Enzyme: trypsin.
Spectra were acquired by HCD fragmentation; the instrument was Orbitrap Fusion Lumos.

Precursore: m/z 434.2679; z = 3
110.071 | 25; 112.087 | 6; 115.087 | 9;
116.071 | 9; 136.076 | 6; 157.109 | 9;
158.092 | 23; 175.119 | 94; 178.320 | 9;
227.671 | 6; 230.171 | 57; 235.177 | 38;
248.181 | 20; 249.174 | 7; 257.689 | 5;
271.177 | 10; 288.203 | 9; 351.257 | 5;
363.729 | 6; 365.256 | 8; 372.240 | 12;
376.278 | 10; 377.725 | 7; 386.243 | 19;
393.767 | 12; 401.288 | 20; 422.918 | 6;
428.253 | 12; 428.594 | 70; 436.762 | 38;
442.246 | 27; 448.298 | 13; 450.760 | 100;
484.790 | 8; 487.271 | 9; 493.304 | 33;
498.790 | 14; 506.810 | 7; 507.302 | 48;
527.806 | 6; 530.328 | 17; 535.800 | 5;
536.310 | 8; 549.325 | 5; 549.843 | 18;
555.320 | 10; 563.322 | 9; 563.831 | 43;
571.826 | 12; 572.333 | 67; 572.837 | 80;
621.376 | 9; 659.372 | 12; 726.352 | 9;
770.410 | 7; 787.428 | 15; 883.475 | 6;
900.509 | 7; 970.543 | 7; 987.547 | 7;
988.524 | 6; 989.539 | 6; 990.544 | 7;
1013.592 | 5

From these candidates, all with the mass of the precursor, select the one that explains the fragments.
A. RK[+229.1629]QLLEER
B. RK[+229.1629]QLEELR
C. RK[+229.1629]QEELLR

Candidate C. Counting the matched b and y ions gives 5 for A, 8 for B and 12 for C.

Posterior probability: 0.99
Peaks accounted for:
mz,ion
175.119,y1
288.203,y2
401.288,y3
530.328,y4
659.372,y5
787.428,y6
257.689,b2^2
386.243,b4^2
900.509,b5
450.760,b5^2
1013.592,b6
507.302,b6^2
157.109,y1-H2O
158.092,y1-NH3
271.177,y2-NH3
770.410,y6-NH3
249.174,b2-NH3^2
377.725,b4-NH3^2
883.475,b5-NH3
442.246,b5-NH3^2
498.790,b6-NH3^2
428.594,precursor-NH3^3
112.087,immonium R-NH3
230.171,tag ion